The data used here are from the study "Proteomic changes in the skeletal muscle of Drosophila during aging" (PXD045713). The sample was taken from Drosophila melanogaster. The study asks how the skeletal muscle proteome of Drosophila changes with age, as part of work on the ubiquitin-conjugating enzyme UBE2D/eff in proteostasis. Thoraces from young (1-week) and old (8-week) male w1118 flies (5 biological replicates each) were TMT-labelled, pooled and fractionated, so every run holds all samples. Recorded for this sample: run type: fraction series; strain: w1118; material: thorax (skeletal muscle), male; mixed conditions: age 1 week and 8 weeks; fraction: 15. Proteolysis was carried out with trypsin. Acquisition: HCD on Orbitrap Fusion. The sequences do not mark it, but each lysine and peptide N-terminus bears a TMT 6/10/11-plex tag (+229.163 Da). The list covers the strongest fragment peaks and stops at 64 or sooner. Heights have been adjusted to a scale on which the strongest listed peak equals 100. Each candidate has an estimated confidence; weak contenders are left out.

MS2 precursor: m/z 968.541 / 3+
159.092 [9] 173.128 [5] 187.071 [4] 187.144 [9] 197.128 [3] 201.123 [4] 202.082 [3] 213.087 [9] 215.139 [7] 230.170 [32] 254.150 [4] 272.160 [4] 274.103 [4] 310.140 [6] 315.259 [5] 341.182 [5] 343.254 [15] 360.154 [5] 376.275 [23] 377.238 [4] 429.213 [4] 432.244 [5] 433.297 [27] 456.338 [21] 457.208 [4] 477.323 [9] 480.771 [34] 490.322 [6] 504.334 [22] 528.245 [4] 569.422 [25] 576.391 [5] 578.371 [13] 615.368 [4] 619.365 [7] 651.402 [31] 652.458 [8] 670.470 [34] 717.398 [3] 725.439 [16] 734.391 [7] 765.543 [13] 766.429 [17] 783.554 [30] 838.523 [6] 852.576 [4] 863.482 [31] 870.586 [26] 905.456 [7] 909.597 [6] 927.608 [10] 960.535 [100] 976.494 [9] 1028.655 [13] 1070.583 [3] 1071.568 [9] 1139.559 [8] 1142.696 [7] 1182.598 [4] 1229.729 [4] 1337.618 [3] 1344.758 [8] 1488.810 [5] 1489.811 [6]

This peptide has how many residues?
Peptide length = 24 residues.

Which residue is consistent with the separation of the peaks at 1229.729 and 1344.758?
The residue mass of aspartate (D) is 115.027, which matches the gap of 115.029.

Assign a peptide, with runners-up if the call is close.
LILTLSGTNSDSGLTLQPPDFAGK
Certainty: 99%

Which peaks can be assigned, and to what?
- 173.13: internal LS-CO
- 187.14: internal LT-CO
- 197.13: internal LT-H2O
- 201.12: internal LS
- 202.08: internal NS
- 213.09: internal PD
- 215.14: internal LT
- 230.17: whole tag
- 254.15: internal GLT-H2O
- 272.16: internal GLT
- 310.14: internal PPD
- 315.26: a1
- 343.25: b1
- 360.15: internal PDF
- 376.28: y1
- 432.24: y6++
- 433.30: y2
- 456.34: b2
- 457.21: internal PPDF
- 480.77: y7++
- 504.33: y3
- 528.25: internal PPDFA
- 569.42: b3
- 651.40: y4
- 652.46: b4-H2O
- 670.47: b4
- 765.54: b5-H2O
- 766.43: y5
- 783.55: b5
- 852.58: b6-H2O
- 863.48: y6
- 870.59: b6
- 909.60: b7-H2O
- 927.61: b7
- 960.54: y7
- 1028.66: b8
- 1070.58: y8-H2O
- 1071.57: y8-NH3
- 1142.70: b9
- 1229.73: b10
- 1344.76: b11
- 1488.81: b13
- 1489.81: b13 iso1

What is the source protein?
Xaa-Pro dipeptidase (Dip-C, Q9VG79), residues 146 to 169.

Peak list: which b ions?
b1, b2, b3, b4, b5, b6, b7, b8, b9, b10, b11 and b13.

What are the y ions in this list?
y1, y2, y3, y4, y5, y6 and y7.